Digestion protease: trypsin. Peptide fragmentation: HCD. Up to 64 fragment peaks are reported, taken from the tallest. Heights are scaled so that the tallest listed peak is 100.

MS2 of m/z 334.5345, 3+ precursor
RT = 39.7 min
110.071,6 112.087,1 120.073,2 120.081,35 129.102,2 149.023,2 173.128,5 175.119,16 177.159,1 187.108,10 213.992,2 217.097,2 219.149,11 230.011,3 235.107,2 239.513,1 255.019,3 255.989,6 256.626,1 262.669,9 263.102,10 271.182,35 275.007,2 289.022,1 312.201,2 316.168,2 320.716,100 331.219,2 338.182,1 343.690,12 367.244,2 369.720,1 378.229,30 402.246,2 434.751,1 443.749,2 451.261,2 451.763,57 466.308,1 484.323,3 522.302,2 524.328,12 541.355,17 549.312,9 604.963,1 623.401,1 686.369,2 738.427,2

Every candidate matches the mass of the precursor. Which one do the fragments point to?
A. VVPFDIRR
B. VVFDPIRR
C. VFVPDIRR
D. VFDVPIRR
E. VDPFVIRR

Option D. Count the b and y ions that match: 3 for A, 5 for B, 4 for C, 7 for D and 3 for E.

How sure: high
Fragment annotation:
- 175.12: y1
- 331.22: y2
- 541.36: y4
- 271.18: y4²⁺
- 320.72: y5²⁺
- 378.23: y6²⁺
- 451.76: y7²⁺
- 524.33: y4-NH3
- 262.67: y4-NH3²⁺
- 623.40: y5-NH3
- 312.20: y5-NH3²⁺
- 738.43: y6-NH3
- 369.72: y6-NH3²⁺
- 219.15: a2
- 235.11: int. FD-CO
- 263.10: int. FD
- 367.24: int. PIR
- 112.09: imm(R-NH3)
- 120.08: imm(F)